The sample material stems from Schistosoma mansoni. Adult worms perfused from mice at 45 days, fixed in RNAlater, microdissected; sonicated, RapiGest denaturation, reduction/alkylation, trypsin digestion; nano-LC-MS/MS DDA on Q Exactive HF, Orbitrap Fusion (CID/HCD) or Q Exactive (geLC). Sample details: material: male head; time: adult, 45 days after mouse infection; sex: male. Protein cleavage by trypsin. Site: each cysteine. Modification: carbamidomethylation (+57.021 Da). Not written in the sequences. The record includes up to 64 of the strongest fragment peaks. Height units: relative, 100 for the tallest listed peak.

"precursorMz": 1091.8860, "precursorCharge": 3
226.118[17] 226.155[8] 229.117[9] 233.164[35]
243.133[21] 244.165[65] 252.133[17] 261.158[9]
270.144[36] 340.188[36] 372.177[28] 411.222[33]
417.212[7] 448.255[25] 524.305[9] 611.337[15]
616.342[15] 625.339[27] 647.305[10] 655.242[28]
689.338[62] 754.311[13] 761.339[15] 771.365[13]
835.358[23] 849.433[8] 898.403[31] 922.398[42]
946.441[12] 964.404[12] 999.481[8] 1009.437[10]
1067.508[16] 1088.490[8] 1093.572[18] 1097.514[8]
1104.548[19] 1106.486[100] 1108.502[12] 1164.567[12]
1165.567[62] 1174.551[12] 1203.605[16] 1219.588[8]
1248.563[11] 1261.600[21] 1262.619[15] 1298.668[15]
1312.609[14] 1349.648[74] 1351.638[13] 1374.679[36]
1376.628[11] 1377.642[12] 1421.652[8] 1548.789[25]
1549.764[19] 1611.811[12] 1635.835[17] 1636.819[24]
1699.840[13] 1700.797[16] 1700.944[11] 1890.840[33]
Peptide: FIPATPLEALSPQTGSGGSLPSPAVHNSSNDPK
ID confidence: 90%
Modifications: none
Monoisotopic mass: 3272.6313 Da
Explained intensity: 36%
Bond coverage: 9 of 32
Neutral mass: 3272.636 Da
Residues the ladder does not order: F1-I2, P3-S11, P12-G18, S19-L20, P21-S22, P23-V25, S28-D31, P32-K33
Peaks accounted for:
226.118[17][?] 226.155[8][y2-H2O+] 229.117[9][?] 233.164[35][a2+]
243.133[21][?] 244.165[65][y2+] 252.133[17][int(PAT-H2O)] 261.158[9][b2+]
270.144[36][int(PAT)] 340.188[36][int(PLE)] 372.177[28][?] 411.222[33][int(PLEA)]
417.212[7][?] 448.255[25][?] 524.305[9][int(PLEAL)] 611.337[15][int(PLEALS)]
616.342[15][?] 625.339[27][?] 647.305[10][y6+] 655.242[28][?]
689.338[62][?] 754.311[13][?] 761.339[15][y7+] 771.365[13][?]
835.358[23][?] 849.433[8][?] 898.403[31][y8+] 922.398[42][?]
946.441[12][y20-NH3++] 964.404[12][?] 999.481[8][?] 1009.437[10][?]
1067.508[16][y22++] 1088.490[8][?] 1093.572[18][?] 1097.514[8][?]
1104.548[19][?] 1106.486[100][?] 1108.502[12][?] 1164.567[12][?]
1165.567[62][y11+] 1174.551[12][?] 1203.605[16][?] 1219.588[8][?]
1248.563[11][?] 1261.600[21][?] 1262.619[15][?] 1298.668[15][?]
1312.609[14][?] 1349.648[74][y13+] 1351.638[13][?] 1374.679[36][?]
1376.628[11][?] 1377.642[12][?] 1421.652[8][?] 1548.789[25][?]
1549.764[19][y15+] 1611.811[12][?] 1635.835[17][?] 1636.819[24][?]
1699.840[13][?] 1700.797[16][?] 1700.944[11][?] 1890.840[33][?]